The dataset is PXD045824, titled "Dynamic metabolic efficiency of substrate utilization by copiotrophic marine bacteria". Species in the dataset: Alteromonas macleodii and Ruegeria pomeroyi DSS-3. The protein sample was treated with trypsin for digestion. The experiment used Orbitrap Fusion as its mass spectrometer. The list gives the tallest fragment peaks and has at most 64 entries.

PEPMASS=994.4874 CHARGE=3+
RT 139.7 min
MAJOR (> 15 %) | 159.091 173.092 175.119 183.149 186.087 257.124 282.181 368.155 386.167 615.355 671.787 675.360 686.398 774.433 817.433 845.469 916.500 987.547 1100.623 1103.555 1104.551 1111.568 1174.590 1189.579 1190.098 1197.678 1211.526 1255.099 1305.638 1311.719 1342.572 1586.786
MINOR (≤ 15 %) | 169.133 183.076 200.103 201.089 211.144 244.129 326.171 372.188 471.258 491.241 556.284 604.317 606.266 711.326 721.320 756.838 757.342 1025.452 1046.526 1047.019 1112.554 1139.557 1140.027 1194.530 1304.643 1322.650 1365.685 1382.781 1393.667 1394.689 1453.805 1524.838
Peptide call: EAGQPVEAENWM[+15.9949]VAAANPLAVMAGGNVLR
Est. probability: 99%
Close rivals: none in contention
Mods: oxidation on M12; Monoisotopic mass: 2980.4535 Da; Bond coverage: 17 of 28; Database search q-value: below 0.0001; From protein: Glutathione hydrolase proenzyme (ggt, Q5LVR7); Location: 54-82
Explained peaks: 159.091 -> Imm-W | 173.092 -> a2 | 175.119 -> y1 | 183.076 -> b2-H2O | 183.149 -> int PL-CO | 186.087 -> int GQ | 201.089 -> b2 | 211.144 -> int PL | 257.124 -> int AGQ | 282.181 -> int PLA | 326.171 -> int PVE | 368.155 -> b4-H2O | 386.167 -> b4 | 615.355 -> y6 | 686.398 -> y7 | 711.326 -> b7 | 817.433 -> y8 | 916.500 -> y9 | 987.547 -> y10 | 1025.452 -> b10 | 1100.623 -> y11 | 1194.530 -> b11-NH3 | 1197.678 -> y12 | 1211.526 -> b11 | 1311.719 -> y13 | 1382.781 -> y14 | 1453.805 -> y15 | 1524.838 -> y16